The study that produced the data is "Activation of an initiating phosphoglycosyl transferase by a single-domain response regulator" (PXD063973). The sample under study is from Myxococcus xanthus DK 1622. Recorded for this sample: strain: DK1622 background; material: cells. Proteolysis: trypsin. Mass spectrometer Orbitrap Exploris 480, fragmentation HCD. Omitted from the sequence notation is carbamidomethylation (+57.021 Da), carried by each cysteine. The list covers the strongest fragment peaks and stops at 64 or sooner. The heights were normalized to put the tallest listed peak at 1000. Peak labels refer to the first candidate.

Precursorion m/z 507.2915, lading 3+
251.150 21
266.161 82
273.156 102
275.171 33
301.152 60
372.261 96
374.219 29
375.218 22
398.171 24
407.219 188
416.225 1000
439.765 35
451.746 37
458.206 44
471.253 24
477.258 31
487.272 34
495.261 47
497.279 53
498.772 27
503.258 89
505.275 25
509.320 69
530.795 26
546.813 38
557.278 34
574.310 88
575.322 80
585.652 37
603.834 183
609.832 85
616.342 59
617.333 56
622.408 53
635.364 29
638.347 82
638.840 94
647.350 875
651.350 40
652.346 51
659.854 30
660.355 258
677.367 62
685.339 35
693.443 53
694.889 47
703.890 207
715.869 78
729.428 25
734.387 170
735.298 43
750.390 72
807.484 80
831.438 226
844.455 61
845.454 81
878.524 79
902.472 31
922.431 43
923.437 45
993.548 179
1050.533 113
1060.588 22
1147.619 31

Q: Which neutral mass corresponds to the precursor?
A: The expression (m/z − 1.00728) × 3 evaluates to 1518.853 Da.

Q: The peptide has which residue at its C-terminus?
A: Lysine, i.e. K.

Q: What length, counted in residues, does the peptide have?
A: 15 residues in total.

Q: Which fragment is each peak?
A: 372.261 -> y3, 439.765 -> y8^2, 497.279 -> y9^2, 509.320 -> y4, 546.813 -> y10^2, 575.322 -> y11^2, 603.834 -> y12^2, 622.408 -> y5, 638.347 -> y13-H2O^2, 638.840 -> y13-NH3^2, 647.350 -> y13^2, 693.443 -> y6, 694.889 -> y14-H2O^2, 703.890 -> y14^2, 807.484 -> y7, 878.524 -> y8, 993.548 -> y9

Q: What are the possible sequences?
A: {"ILSGGVDANALHKPK": "almost certain"}
Further peaks fit a co-eluting peptide: AQTASSKDLLEQAR, 3+, precursor 506.60. Ions: 301.152 -> b3, 503.258 -> y4, 616.342 -> y5, 729.428 -> y6, 844.455 -> y7